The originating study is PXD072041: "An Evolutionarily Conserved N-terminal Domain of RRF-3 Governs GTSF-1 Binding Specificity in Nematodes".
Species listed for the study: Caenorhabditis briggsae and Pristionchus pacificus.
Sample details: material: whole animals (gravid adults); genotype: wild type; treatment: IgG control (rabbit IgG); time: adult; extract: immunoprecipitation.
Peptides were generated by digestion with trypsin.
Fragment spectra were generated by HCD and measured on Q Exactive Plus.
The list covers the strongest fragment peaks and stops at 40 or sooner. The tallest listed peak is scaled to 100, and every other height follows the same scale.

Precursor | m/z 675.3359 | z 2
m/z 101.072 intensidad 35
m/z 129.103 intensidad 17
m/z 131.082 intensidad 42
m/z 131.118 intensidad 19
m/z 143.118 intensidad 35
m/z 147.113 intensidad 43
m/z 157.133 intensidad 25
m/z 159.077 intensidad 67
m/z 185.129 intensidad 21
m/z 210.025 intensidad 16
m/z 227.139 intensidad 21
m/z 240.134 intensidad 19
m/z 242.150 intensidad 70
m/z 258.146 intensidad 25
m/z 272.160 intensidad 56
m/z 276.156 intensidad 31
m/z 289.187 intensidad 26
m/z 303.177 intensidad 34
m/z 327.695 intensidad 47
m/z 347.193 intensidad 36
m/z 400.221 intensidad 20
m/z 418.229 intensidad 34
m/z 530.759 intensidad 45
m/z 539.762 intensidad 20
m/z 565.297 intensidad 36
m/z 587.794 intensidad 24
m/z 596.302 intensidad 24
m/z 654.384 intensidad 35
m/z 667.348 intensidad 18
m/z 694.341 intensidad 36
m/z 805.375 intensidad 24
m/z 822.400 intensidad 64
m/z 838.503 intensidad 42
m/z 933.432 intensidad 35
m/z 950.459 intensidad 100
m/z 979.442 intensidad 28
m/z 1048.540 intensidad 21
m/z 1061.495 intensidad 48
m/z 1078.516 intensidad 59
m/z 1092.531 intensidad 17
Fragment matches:
| m/z | ion |
|---|---|
| 147.113 | y1 |
| 276.156 | y2 |
| 347.193 | y3 |
| 418.229 | y4 |
| 565.297 | y5 |
| 694.341 | y6 |
| 822.400 | y7 |
| 950.459 | y8 |
| 1078.516 | y9 |
| 539.762 | y9^2+ |
| 596.302 | y10^2+ |
| 159.077 | b2 |
| 272.160 | b3 |
| 400.221 | b4 |
| 129.103 | y1-18 |
| 258.146 | y2-18 |
| 805.375 | y7-17 |
| 933.432 | y8-17 |
| 1061.495 | y9-17 |
| 530.759 | y9-18^2+ |
| 587.794 | y10-17^2+ |
| 131.082 | a2 |
| 157.133 | int(AL-28) |
| 185.129 | int(AL) |
| 242.150 | int(LQ) |
| 101.072 | immonium Q |
Peptide candidates: {"SALQQQEFAAEK": 0.90}
Formula: C58H92N16O21
Calculated mass: 1348.6623 Da
Precursor error: -3.7 ppm
Matched intensity: 73%
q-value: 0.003
Source protein: Malate synthase (WBGene00094831, A0A8R1YA72)
Protein positions: 378-389
Precursor neutral mass: 1348.657 Da
Cleavage: one end was not made by the enzyme
Residues whose order the peaks leave open: S1-A2